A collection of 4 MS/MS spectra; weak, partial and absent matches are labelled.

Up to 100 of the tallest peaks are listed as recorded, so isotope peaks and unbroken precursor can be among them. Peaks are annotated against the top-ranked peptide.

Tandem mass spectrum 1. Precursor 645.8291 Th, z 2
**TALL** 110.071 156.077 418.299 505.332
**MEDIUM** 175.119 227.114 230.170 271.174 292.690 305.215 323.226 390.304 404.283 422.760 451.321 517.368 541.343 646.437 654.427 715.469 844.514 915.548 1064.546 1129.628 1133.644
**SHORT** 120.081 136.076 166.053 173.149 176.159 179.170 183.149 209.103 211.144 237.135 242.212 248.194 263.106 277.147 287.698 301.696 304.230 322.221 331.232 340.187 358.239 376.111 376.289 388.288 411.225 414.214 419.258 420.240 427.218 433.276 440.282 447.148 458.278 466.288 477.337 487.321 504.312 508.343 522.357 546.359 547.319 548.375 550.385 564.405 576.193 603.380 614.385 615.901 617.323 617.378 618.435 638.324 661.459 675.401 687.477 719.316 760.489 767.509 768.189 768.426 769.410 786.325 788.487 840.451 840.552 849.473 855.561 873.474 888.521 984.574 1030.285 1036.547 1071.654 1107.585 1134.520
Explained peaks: 156.077 is y1 +H; 227.114 is y2 +A; 376.111 is y3 +C[+45.9877]; 447.148 is y4 +A; 576.193 is y5 +E; 786.325 is y7 +PL; 418.299 is b1 +[+304.2071]-L; 505.332 is b2 +S; 715.469 is b4 +PL; 844.514 is b5 +E; 915.548 is b6 +A; 1064.546 is b7 +C[+45.9877]; 209.103 is y2-H2O; 487.321 is b2-H2O; 390.304 is a1; 477.337 is a2; 687.477 is a4; 1036.547 is a7; 183.149 is int(PL-CO); 211.144 is int(PL); 340.187 is int(PLE); 411.225 is int(PLEA); 427.218 is int(SPLE); 110.071 is imm. H; 305.215 is cleaved tag
Best hit: [+304.2071]-LSPLEAC[+45.9877]AH (good, 90%)

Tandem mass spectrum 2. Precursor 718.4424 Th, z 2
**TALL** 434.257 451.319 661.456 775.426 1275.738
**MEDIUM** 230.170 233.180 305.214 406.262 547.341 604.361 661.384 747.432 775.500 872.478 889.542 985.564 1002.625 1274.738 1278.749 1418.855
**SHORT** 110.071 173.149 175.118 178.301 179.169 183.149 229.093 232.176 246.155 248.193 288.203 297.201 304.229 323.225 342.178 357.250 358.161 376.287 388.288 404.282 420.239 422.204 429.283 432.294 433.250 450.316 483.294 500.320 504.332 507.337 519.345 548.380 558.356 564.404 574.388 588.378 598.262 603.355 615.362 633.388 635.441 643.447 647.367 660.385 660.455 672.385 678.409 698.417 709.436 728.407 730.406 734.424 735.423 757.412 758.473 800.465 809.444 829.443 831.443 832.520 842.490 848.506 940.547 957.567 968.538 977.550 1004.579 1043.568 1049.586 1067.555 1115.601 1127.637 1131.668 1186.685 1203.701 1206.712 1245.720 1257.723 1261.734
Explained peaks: 451.319 is y1 +K[+304.2071]; 564.404 is y2 +L; 661.456 is y3 +P; 775.500 is y4 +N; 832.520 is y5 +G; 889.542 is y6 +G; 1002.625 is y7 +L; 434.257 is b1 +[+304.2071]-E; 547.341 is b2 +L; 604.361 is b3 +G; 661.384 is b4 +G; 775.426 is b5 +N; 872.478 is b6 +P; 985.564 is b7 +L; 643.447 is y3-H2O; 758.473 is y4-NH3; 757.412 is b5-H2O; 968.538 is b7-NH3; 406.262 is a1; 519.345 is a2; 633.388 is a4; 747.432 is a5; 957.567 is a7; 709.436 is prec-H2O^2; 229.093 is int(GGN); 342.178 is int(LGGN); 305.214 is cleaved tag
Best hit: [+304.2071]-ELGGNPLK[+304.2071] (firm, 99%)

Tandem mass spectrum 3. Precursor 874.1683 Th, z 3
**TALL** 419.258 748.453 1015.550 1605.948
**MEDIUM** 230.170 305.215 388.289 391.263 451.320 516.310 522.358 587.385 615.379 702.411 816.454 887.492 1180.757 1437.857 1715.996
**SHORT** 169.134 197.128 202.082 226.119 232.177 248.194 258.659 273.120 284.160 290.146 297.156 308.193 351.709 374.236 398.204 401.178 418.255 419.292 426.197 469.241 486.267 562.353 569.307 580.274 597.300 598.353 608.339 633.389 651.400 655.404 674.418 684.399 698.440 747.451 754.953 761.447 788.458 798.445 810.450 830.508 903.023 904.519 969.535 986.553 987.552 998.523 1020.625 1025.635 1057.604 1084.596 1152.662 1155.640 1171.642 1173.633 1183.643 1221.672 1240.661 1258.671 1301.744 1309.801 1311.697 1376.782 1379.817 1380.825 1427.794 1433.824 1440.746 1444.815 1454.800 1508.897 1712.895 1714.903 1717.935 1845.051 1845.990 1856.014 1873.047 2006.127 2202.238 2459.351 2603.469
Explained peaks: 451.320 is y1 +K[+304.2071]; 522.358 is y2 +A; 651.400 is y3 +E; 748.453 is y4 +P; 1180.757 is y5 +K[+304.2071]; 1309.801 is y6 +E; 655.404 is y6^2; 1437.857 is y8 +GA; 1508.897 is y9 +A; 754.953 is y9^2; 1605.948 is y10 +P; 903.023 is y12^2 +AQ; 2006.127 is y14 +SN; 2202.238 is y16 +PV; 419.258 is b1 +[+304.2071]-N; 516.310 is b2 +P; 615.379 is b3 +V; 702.411 is b4 +S; 816.454 is b5 +N; 887.492 is b6 +A; 1015.550 is b7 +Q; 1183.643 is b9 +PA; 1240.661 is b10 +G; 1311.697 is b11 +A; 1440.746 is b12 +E; 1873.047 is b13 +K[+304.2071]; 633.389 is y3-H2O; 1715.996 is y11-H2O; 598.353 is b3-NH3; 684.399 is b4-H2O; 798.445 is b5-H2O; 998.523 is b7-NH3; 1856.014 is b13-NH3; 391.263 is a1; 587.385 is a3; 674.418 is a4; 788.458 is a5; 987.552 is a7; 1155.640 is a9; 1845.051 is a13; 169.134 is int(PV-CO); 197.128 is int(PV); 202.082 is int(SN); 226.119 is int(QP); 273.120 is int(SNA); 284.160 is int(PVS); 297.156 is int(AQP); 398.204 is int(PVSN); 401.178 is int(SNAQ); 426.197 is int(PAGAE); 469.241 is int(PVSNA); 562.353 is int(EK[+304.2071]); 597.300 is int(PVSNAQ); 305.215 is cleaved tag
Best hit: [+304.2071]-NPVSNAQPAGAEK[+304.2071]PEAK[+304.2071] (firm, 99%)

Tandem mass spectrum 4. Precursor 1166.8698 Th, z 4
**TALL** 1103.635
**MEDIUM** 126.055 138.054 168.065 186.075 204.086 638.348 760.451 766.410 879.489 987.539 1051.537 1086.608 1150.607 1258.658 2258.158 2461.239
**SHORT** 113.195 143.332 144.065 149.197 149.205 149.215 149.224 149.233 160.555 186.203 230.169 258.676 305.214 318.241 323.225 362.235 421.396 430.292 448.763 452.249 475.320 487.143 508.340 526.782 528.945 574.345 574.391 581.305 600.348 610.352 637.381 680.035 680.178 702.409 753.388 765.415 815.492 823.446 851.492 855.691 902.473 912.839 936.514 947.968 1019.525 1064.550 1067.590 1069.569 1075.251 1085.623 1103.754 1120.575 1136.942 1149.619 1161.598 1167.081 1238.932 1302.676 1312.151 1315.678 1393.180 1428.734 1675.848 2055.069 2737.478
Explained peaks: 508.340 is y2 +GK[+304.2071]; 637.381 is y3 +E; 823.446 is y5 +GE; 1064.550 is y8 +GPS; 1161.598 is y9 +P; 581.305 is y9^2; 1258.658 is y10 +P; 1315.678 is y11 +G; 362.235 is b1 +[+304.2071]-G; 475.320 is b2 +L; 574.391 is b3 +V; 760.451 is b5 +GE; 2737.478 is b20; 305.214 is cleaved tag
Best hit: [+304.2071]-GLVGEP[+15.9949]GPAGSK[+304.2071]GESGNK[+304.2071]GEP[+15.9949]GSVGAQGPPGPSGEEGK[+304.2071] (speculative, 35%)

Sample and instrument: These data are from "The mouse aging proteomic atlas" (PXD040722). The biological material was derived from Mus musculus. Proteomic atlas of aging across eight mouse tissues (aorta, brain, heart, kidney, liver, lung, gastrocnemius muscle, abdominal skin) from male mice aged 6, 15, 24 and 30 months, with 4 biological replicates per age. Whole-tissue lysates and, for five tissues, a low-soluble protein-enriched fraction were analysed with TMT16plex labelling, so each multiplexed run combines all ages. Digestion enzyme: trypsin. MS instrument: Orbitrap Fusion Lumos.